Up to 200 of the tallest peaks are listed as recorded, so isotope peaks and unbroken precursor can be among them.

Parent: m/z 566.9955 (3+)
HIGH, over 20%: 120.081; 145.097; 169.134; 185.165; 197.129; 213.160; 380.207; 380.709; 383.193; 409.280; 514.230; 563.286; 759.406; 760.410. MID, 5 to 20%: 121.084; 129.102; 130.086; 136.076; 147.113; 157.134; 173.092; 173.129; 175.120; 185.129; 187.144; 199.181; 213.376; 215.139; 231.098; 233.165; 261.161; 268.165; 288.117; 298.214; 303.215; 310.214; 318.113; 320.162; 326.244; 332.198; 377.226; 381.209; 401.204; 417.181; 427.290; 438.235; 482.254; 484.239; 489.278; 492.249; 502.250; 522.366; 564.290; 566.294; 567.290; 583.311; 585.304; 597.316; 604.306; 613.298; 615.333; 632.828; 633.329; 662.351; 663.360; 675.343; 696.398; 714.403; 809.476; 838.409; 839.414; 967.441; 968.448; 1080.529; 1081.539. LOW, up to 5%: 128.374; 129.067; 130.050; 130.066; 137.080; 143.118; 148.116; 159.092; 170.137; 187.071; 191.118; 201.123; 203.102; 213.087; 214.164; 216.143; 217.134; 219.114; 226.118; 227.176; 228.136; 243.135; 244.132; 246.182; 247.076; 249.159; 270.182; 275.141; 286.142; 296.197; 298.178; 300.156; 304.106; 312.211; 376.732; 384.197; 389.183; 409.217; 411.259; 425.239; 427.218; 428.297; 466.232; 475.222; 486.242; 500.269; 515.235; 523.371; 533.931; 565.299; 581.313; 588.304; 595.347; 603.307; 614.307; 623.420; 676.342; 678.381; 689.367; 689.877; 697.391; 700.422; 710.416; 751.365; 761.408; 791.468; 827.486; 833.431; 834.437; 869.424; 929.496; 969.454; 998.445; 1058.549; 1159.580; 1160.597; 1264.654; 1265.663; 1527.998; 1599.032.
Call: VIITITEGIPVADMVK, probability 99%
Formula: C77H135N17O23S; Monoisotopic mass: 1697.9637 Da; Precursor error: +0.5 ppm; Explained intensity: 46%; Cleavages seen: 12 of 15; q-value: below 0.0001
Peak assignments:
y1-H2O: 129.102
y1-NH3: 130.086
y1: 147.113
y1 13C: 148.116
a2: 185.165
b2: 213.160
b2 13C: 214.164
y2: 246.182
int. GIP: 268.165
int. VAD: 286.142
int. TEG: 288.117
int. EGI: 300.156
int. IPV: 310.214
int. ADM: 318.113
b3: 326.244
y3: 377.226
y7²⁺: 380.207
y7²⁺ 13C: 380.709
y7²⁺ 13C2: 381.209
int. PVAD: 383.193
int. PVAD 13C: 384.197
int. ITEG: 401.204
b4-H2O: 409.280
int. VADM: 417.181
b4: 427.290
b4 13C: 428.297
y4-NH3: 475.222
y4: 492.249
int. PVADM: 514.230
int. PVADM 13C: 515.235
b5-H2O: 522.366
b5-H2O 13C: 523.371
y5: 563.286
y5 13C: 564.290
int. PVADMV: 613.298
int. PVADMV 13C: 614.307
y6: 662.351
y6 13C: 663.360
y7: 759.406
y7 13C: 760.410
y7 13C2: 761.408
b8-H2O: 809.476
b8: 827.486
y10: 1058.549
Another precursor seems to contribute: TAFIALLEYADGEKR, charge 3, m/z 566.30; its peaks: b2 173.092, y1 175.120, y2 303.215, b3 320.162, y4 489.278, y5 604.306, y6 675.343, y7 838.409, y8 967.441, y9 1080.529, y11 1264.654

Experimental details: Biological source: Maribacter sp. MAR_2009_72. Experimental condition: strain: MAR_2009_72 (DSM 29384); material: cells; medium: HaHa_100V with 0.3 g/L casamino acids; treatment: galactose; dose: 2 g/L; time: harvest at OD600 0.25. Digestion enzyme: trypsin. MS/MS on Q Exactive HF, fragmentation by HCD.